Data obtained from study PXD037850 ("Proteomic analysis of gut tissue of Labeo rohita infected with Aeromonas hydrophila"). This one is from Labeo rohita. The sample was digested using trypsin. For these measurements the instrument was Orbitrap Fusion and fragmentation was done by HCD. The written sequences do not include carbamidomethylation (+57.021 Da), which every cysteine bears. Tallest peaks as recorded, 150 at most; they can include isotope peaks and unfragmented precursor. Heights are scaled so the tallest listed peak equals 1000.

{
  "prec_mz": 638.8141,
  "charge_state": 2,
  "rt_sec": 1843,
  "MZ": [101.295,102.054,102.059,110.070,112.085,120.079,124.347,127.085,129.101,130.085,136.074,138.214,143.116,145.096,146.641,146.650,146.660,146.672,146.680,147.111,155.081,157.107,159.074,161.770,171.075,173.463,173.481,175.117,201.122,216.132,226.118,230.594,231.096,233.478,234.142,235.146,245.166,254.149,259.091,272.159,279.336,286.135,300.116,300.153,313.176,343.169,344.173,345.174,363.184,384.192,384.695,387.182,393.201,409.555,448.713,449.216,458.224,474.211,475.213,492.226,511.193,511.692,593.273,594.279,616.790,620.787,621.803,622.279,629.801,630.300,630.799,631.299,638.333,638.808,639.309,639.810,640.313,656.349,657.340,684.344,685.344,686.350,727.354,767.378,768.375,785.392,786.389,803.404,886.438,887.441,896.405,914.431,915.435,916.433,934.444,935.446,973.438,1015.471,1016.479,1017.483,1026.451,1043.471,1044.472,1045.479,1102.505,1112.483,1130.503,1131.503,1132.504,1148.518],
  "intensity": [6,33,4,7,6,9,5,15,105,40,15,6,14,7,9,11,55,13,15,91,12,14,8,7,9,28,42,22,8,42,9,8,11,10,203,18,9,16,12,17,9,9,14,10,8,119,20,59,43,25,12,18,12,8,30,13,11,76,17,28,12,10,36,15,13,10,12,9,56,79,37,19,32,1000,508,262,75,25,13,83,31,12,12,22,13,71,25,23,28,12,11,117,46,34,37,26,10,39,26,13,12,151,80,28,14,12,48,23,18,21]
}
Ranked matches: {"RADMPLTEESK": "99%"}
Elemental formula: C52H89N15O20S
Theoretical neutral mass: 1275.6129 Da
Bond coverage: 8 of 10
From protein: Protein disulfide-isomerase (H4Q32_005533, A0ABQ8N100)
Order not shown by the fragments: R1-D3
Matched peaks: 102.054 is imm. E | 112.085 is imm. R-NH3 | 129.101 is y1-H2O | 130.085 is y1-NH3 | 147.111 is y1 | 216.132 is y2-H2O | 231.096 is int(TE) | 234.142 is y2 | 235.146 is y2 13C | 259.091 is int(EE) | 286.135 is b5(2+) | 343.169 is b3 | 344.173 is b3 13C | 345.174 is y3-H2O | 363.184 is y3 | 384.192 is b7-H2O(2+) | 384.695 is b7-H2O(2+) 13C | 393.201 is b7(2+) | 448.713 is b8-H2O(2+) | 449.216 is b8-H2O(2+) 13C | 474.211 is b4 | 475.213 is b4 13C | 492.226 is y4 | 593.273 is y5 | 594.279 is y5 13C | 629.801 is prec-H2O(2+) | 630.300 is prec-NH3(2+) | 630.799 is prec-NH3(2+) 13C | 631.299 is prec-NH3(2+) 13C2 | 638.808 is prec(2+) | 639.309 is prec(2+) 13C | 639.810 is prec(2+) 13C2 | 640.313 is prec(2+) 13C3 | 656.349 is a6 | 684.344 is b6 | 685.344 is b6 13C | 686.350 is b6 13C2 | 767.378 is b7-H2O | 768.375 is b7-H2O 13C | 785.392 is b7 | 786.389 is b7 13C | 803.404 is y7 | 886.438 is a8 | 887.441 is a8 13C | 914.431 is b8 | 915.435 is b8 13C | 916.433 is b8 13C2 | 934.444 is y8 | 935.446 is y8 13C | 1015.471 is a9 | 1016.479 is a9 13C | 1017.483 is a9 13C2 | 1026.451 is b9-NH3 | 1043.471 is b9 | 1044.472 is b9 13C | 1045.479 is b9 13C2 | 1102.505 is y10-H2O | 1112.483 is b10-H2O | 1130.503 is b10 | 1131.503 is b10 13C | 1132.504 is b10 13C2